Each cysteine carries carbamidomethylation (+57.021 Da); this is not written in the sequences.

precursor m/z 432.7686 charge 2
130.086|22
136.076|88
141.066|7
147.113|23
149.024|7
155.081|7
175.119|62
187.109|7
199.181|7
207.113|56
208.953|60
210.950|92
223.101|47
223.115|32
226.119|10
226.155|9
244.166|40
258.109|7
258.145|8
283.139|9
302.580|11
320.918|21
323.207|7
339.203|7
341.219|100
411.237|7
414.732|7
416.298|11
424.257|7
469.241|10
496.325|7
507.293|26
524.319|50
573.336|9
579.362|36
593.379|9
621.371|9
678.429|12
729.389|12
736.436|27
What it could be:
1) KGPQLPPK (confidence 0.99)
Mods: none; Elemental formula: C40H69N11O10; Calculated mass: 863.5229 Da; Matched intensity: 36%; Bond coverage: 5 of 7; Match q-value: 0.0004; Residues whose order the peaks leave open: G2-Q4
Fragment assignments:
341.219 y3
524.319 b5
244.166 y2
736.436 y7
507.293 b5-NH3
147.113 y1
130.086 y1-NH3
621.371 b6
226.155 y2-H2O
593.379 a6
283.139 int(GPQ)
323.207 y3-H2O
339.203 int(PQL)
496.325 a5
411.237 b4
424.257 precursor-NH3^2+

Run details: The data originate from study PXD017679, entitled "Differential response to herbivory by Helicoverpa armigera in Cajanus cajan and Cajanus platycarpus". Organism of origin: Cajanus cajan. Sample conditions: material: leaf. The proteins underwent trypsin digestion. The spectra were recorded on Q Exactive HF.